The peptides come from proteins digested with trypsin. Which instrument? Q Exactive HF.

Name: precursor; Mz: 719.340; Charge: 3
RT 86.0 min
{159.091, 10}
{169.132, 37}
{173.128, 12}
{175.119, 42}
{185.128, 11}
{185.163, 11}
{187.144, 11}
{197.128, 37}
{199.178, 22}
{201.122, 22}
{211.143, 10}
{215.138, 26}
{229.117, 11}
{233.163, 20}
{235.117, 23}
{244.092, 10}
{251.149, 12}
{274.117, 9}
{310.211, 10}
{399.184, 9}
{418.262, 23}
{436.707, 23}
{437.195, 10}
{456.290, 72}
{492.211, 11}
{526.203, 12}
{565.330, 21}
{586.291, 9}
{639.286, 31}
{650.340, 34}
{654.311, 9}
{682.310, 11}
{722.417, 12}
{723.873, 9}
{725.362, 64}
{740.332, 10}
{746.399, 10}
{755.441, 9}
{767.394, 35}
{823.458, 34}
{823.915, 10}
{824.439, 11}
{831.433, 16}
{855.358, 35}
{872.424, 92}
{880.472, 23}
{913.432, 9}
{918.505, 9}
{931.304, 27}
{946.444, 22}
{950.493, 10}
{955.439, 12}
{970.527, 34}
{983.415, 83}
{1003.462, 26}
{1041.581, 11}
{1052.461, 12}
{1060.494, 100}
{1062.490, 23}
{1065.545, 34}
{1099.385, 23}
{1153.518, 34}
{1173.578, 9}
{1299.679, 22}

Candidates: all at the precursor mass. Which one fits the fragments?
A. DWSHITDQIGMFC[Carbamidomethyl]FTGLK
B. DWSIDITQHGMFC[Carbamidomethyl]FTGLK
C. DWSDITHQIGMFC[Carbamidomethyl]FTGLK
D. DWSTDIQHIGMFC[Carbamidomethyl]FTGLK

A, i.e. DWSHITDQIGMFC[Carbamidomethyl]FTGLK. b and y ions that find a matching peak: 14 for A, 7 for B, 11 for C and 10 for D.

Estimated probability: 99%
Ion assignments: 418.262 is y4; 565.330 is y5; 725.362 is y6; 872.424 is y7; 1003.462 is y8; 1060.494 is y9; 1173.578 is y10; 526.203 is b4; 639.286 is b5; 740.332 is b6; 855.358 is b7; 983.415 is b8; 492.211 is b8^2; 1153.518 is b10; 201.122 is y4-NH3^2; 274.117 is a2; 159.091 is imm(W)